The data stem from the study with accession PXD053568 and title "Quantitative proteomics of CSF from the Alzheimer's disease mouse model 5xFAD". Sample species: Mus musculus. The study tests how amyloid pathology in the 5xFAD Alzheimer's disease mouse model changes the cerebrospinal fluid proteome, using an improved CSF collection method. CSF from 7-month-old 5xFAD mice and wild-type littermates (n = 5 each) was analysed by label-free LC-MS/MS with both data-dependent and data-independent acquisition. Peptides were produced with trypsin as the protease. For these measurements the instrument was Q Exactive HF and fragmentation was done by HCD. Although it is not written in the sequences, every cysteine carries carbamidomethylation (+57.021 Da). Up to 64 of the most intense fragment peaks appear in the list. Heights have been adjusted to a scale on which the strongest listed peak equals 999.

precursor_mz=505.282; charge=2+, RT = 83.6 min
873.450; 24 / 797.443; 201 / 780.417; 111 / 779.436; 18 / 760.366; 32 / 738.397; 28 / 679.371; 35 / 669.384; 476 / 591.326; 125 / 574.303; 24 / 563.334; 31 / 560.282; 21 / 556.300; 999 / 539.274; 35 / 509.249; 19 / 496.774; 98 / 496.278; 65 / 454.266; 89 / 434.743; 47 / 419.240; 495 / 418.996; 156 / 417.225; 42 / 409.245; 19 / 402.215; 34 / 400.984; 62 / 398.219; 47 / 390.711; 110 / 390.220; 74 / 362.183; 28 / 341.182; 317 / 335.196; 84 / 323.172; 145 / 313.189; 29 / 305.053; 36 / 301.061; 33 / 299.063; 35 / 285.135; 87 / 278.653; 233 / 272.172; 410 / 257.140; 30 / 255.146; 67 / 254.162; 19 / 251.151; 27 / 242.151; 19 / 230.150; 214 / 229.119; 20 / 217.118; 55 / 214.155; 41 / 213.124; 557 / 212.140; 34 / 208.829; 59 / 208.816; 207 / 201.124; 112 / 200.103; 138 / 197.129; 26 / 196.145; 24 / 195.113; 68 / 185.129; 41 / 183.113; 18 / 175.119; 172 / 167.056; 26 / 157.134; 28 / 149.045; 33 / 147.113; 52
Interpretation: (+27.99)-LAQIHFPR
Probability: 90%
Other possibilities: -
Modified residues: formylation on the N-terminus
Chemical formula: C47H72N14O11
Cleavages seen: 7 of 7
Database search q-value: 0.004
Observed mass: 1008.549 Da
Explained peaks: 175.119 is y1 | 272.172 is y2 | 419.240 is y3 | 556.300 is y4 | 278.653 is y4²⁺ | 669.384 is y5 | 335.196 is y5²⁺ | 797.443 is y6 | 434.743 is y7²⁺ | 213.124 is b2 | 341.182 is b3 | 454.266 is b4 | 591.326 is b5 | 738.397 is b6 | 254.162 is y2-H2O | 255.146 is y2-NH3 | 402.215 is y3-NH3 | 539.274 is y4-NH3 | 780.417 is y6-NH3 | 390.711 is y6-NH3²⁺ | 195.113 is b2-H2O | 323.172 is b3-H2O | 574.303 is b5-NH3 | 185.129 is a2 | 313.189 is a3 | 563.334 is a5 | 496.278 is parent-H2O²⁺ | 496.774 is parent-NH3²⁺ | 200.103 is int AQ | 214.155 is int QI-CO | 242.151 is int QI | 251.151 is int IH | 257.140 is int HF-CO | 285.135 is int HF | 398.219 is int IHF